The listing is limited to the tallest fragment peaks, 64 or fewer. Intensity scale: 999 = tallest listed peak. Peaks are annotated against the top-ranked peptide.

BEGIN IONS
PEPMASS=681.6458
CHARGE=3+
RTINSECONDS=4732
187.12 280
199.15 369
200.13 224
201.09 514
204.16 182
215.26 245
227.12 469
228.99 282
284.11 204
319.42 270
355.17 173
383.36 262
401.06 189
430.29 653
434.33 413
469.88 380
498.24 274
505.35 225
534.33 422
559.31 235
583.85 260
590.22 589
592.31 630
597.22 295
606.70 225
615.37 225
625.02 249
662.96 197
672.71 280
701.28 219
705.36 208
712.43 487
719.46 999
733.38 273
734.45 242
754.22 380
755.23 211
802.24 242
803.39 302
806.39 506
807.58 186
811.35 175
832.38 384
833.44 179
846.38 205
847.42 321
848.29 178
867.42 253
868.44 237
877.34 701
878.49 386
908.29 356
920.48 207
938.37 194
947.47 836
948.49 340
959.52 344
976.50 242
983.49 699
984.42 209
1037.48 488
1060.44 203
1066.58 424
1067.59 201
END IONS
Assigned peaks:
- 204.16: y2
- 430.29: y4
- 590.22: y5
- 719.46: y6
- 832.38: y7
- 947.47: y8
- 1060.44: y9
- 284.11: b3
- 383.36: b4
- 498.24: b5
- 597.22: b6
- 712.43: b7
- 811.35: b8
- 983.49: b10
- 606.70: b12++
- 662.96: b13++
- 920.48: b17++
- 187.12: y2-NH3
- 701.28: y6-H2O
- 833.44: y7 13C
- 948.49: y8 13C
- 984.42: b10 13C
Leading candidate: GPEVDVDVGDIDIEC[Carbamidomethyl]PEGK (0.99)
Mods: carbamidomethylation on C15
Elemental formula: C85H135N21O35S
Mass error: +0.3 ppm
Share of listed intensity explained: 38%
Bond coverage: 13 of 18
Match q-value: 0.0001
Protein: AHNAK nucleoprotein (Ahnak, E9Q616)
Position in protein: 1729-1747
Organism: Mus musculus
Measured neutral mass: 2041.916 Da

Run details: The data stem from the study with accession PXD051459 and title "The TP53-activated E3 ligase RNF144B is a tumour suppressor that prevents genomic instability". This one is from Mus musculus. Sample conditions: material: oncogene-expressing (E1A, HRas G12V) mouse embryonic fibroblasts; genotype: Rnf144b knockdown (shRNA); medium: DMEM with 10% FBS. Protease: trypsin. How were the spectra acquired? On Orbitrap Eclipse, using HCD. Fragments were measured at unit resolution, so match them within 0.5 m/z.